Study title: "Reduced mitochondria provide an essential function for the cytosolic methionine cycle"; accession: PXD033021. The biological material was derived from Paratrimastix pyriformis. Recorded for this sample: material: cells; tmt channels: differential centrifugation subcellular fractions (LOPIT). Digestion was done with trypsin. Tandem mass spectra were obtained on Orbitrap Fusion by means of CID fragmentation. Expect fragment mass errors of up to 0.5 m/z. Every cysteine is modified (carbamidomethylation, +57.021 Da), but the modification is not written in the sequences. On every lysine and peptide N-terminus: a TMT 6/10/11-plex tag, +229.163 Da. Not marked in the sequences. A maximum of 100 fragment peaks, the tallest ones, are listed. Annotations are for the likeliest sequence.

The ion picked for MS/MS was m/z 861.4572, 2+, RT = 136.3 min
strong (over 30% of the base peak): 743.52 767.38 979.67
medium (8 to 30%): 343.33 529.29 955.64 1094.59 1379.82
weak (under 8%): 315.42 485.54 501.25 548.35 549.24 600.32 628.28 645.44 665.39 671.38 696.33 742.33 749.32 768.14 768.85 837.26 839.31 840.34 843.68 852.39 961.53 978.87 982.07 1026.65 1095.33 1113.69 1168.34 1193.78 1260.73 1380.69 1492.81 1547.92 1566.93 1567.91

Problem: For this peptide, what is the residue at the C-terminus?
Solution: Arginine, R.

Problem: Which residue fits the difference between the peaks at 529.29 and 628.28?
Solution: Gap 98.99: valine (V), residue mass 99.07.

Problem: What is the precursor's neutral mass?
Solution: The m/z less the proton mass (1.00728), all multiplied by 2, is 1720.900 Da.

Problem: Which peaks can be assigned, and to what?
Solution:
ion	m/z
y6	696.33
y7	767.38
y9	979.67
y10	1094.59
y11	1193.78
y12	1379.82
b1	343.33
b2	529.29
b3	628.28
b4	743.52
b6	955.64
b7	1026.65
b8	1113.69
b9	1260.73
y9-H2O	961.53
a1	315.42
a3	600.32
parent-H2O(2+)	852.39
y12 M+1	1380.69

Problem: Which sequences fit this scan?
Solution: LWVDPDASFSLSR, confident, 99%

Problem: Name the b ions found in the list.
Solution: b1, b2, b3, b4, b6, b7, b8 and b9.